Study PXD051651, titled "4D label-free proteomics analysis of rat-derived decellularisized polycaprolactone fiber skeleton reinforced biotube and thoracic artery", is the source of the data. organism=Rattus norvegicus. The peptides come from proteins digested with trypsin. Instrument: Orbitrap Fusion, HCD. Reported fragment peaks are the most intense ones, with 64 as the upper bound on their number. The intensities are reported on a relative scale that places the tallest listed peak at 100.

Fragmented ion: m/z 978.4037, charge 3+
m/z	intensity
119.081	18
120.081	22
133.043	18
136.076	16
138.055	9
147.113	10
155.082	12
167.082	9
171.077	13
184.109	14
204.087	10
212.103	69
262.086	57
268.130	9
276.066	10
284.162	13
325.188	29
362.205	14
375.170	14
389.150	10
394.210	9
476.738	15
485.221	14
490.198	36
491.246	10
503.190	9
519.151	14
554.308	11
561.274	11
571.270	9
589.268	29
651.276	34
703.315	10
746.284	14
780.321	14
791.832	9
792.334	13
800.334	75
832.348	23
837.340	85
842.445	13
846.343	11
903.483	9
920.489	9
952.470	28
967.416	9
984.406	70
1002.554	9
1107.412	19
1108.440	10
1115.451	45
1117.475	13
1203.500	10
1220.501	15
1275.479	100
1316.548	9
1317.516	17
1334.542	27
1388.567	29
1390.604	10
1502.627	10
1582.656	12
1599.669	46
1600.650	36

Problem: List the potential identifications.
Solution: TC[Carbamidomethyl]IDVNEC[Carbamidomethyl]DLNPNIC[Carbamidomethyl]MFGEC[Carbamidomethyl]ENTK
Probability: 0.99

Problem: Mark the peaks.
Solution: [(120.081, "F immonium"), (133.043, "C(cam) immonium"), (147.113, "y1"), (184.109, "NP-CO internal"), (212.103, "NP internal"), (262.086, "b2"), (276.066, "C[Carbamidomethyl]D internal"), (325.188, "LNP internal"), (362.205, "y3"), (375.170, "b3"), (389.150, "C[Carbamidomethyl]ID internal"), (485.221, "PNIC[Carbamidomethyl] internal"), (490.198, "b4"), (491.246, "y4"), (503.190, "VNEC[Carbamidomethyl] internal"), (519.151, "NEC[Carbamidomethyl]D internal"), (561.274, "a5"), (589.268, "b5"), (651.276, "y5"), (703.315, "b6"), (780.321, "y6"), (791.832, "y13-NH3++"), (792.334, "y13-NH3++ 13C"), (800.334, "y13++"), (832.348, "b7"), (837.340, "y7"), (984.406, "y8"), (1107.412, "b9"), (1115.451, "y9"), (1220.501, "b10"), (1275.479, "y10"), (1317.516, "b11-NH3"), (1334.542, "b11"), (1388.567, "y11"), (1502.627, "y12"), (1582.656, "y13-NH3"), (1599.669, "y13")]